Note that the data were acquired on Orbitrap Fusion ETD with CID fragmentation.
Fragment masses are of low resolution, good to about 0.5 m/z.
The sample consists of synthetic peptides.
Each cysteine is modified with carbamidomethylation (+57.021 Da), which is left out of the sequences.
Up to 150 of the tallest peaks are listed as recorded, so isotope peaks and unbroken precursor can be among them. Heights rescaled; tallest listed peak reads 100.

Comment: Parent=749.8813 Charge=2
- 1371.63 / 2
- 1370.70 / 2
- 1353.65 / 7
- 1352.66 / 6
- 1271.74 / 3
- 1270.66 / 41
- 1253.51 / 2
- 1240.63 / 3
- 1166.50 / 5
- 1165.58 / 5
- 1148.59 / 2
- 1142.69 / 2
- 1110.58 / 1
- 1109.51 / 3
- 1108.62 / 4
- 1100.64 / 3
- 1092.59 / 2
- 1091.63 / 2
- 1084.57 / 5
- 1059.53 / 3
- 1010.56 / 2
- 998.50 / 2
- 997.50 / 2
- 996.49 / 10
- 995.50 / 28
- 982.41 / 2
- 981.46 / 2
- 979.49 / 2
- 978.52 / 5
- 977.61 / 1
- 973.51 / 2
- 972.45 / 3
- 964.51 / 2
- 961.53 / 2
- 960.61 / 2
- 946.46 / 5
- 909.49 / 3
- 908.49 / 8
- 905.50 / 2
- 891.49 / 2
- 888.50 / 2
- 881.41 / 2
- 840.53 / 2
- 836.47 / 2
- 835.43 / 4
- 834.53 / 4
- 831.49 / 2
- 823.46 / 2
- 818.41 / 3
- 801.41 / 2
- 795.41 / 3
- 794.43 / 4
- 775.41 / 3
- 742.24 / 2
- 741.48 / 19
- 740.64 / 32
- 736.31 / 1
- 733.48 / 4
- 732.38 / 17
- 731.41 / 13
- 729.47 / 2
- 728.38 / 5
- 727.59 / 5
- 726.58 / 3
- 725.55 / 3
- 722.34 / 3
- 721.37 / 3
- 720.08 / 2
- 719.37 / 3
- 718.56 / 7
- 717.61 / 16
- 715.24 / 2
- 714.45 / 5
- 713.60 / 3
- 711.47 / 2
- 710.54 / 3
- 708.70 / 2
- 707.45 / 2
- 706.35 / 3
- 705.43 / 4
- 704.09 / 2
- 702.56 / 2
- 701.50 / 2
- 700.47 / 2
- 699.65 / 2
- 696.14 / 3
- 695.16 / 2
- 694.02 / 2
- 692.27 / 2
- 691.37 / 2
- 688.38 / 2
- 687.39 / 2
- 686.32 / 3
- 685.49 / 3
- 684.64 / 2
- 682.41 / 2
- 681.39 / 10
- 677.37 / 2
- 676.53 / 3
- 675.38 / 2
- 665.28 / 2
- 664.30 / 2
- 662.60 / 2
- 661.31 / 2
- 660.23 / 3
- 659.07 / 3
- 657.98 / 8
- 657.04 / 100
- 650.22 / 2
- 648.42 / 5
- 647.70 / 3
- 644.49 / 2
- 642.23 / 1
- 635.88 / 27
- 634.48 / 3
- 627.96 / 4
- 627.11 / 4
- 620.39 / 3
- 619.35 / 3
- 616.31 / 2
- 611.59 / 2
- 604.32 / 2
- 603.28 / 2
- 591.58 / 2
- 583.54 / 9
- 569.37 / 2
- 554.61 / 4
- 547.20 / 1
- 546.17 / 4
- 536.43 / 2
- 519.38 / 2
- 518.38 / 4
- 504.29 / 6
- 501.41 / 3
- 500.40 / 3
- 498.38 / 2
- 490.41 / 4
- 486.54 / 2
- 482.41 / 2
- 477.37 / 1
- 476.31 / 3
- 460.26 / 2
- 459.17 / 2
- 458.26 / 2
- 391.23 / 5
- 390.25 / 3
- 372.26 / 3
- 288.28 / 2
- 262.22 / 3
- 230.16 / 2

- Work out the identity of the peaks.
  y2+ 262.22
y3+ 390.25
y4+ 518.38
y5+ 681.39
y6+ 794.43
y7+ 908.49
y8+ 995.50
y9+ 1108.62
y10+ 1165.58
y10++ 583.54
y11++ 657.04
b4+ 391.23
b5+ 504.29
b7+ 705.43
b8+ 818.41
b9+ 981.46
b12+ 1352.66
y3-H2O+ 372.26
y5-NH3+ 664.30
y7-NH3+ 891.49
y8-NH3+ 978.52
y10-NH3+ 1148.59
b8-NH3+ 801.41
a5+ 476.31
parent-H2O++ 740.64
y5+ 13C 682.41
y6+ 13C 795.41
y7+ 13C 909.49
y8-NH3+ 13C 979.49
b9+ 13C 982.41
y8+ 13C 996.49
y10+ 13C 1166.50

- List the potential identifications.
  {"ADFGLSNLYQKDK": "99%"}

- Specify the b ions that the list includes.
  b4, b5, b7, b8, b9 and b12.